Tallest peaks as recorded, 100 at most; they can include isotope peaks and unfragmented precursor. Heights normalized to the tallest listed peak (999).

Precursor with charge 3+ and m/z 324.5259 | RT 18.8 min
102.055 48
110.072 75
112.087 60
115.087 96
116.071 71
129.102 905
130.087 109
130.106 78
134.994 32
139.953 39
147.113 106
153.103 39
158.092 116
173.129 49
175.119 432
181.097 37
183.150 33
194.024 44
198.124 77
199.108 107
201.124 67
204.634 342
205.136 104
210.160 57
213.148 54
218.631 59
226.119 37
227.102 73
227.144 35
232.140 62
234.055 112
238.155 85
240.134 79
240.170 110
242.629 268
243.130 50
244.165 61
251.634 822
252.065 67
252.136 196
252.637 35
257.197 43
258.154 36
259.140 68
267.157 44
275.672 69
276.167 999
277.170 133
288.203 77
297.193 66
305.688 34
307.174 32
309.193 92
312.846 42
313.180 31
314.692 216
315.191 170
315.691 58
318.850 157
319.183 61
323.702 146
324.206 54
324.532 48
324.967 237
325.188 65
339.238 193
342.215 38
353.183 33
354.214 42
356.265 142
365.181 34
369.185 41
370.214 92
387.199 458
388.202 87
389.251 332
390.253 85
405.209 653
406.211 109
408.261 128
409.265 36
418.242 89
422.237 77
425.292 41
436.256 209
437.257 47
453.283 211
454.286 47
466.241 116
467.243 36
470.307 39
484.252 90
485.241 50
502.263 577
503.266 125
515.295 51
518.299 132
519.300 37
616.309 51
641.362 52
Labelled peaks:
y1 +R 175.119
y2 +T 276.167
y3 +E 405.209
y4 +P 502.263
y4++ 251.634
y5 +N 616.309
y7++ +KV 422.237
b2 +KK 257.197
b2++ 129.102
b3 +V 356.265
b4 +N 470.307
y1-NH3 158.092
y2-H2O 258.154
y2-NH3 259.140
y3-H2O 387.199
y4-H2O 484.252
y4-H2O++ 242.629
b2-NH3 240.170
b3-NH3 339.238
b4-NH3 453.283
b4-NH3++ 227.144
b5-NH3++ 275.672
prec-NH3+++ 318.850
int(PE-CO) 199.108
int(PE) 227.102
int(KVN) 342.215
immonium E 102.055
immonium R-NH3 112.087
y4-H2O++ M+1 243.130
y4++ M+1 252.136
y4++ M+2 252.637
y2 M+1 277.170
prec-NH3+++ M+1 319.183
y3-H2O M+1 388.202
y3 M+1 406.211
b4-NH3 M+1 454.286
y4 M+1 503.266
Top candidate: KKVNPETR
Probability: 99%
Other candidates: n/a
Mods: none | Formula: C41H74N14O13 | Calculated mass: 970.5560 Da | Mass error: -0.1 ppm | Explained intensity: 60% | Backbone bonds with an ion: 7 of 7 | Source protein: Surfeit locus protein 1 (SURF1, Q15526) | Location: 185-192 | Organism: Homo sapiens | Precursor neutral mass: 970.556 Da

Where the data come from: Source species: Homo sapiens. Experimental condition: strain: HCC1937; material: cells; extract: HLA class I bound peptides (immunoprecipitation); method: Q Exactive. Fragmentation | HCD.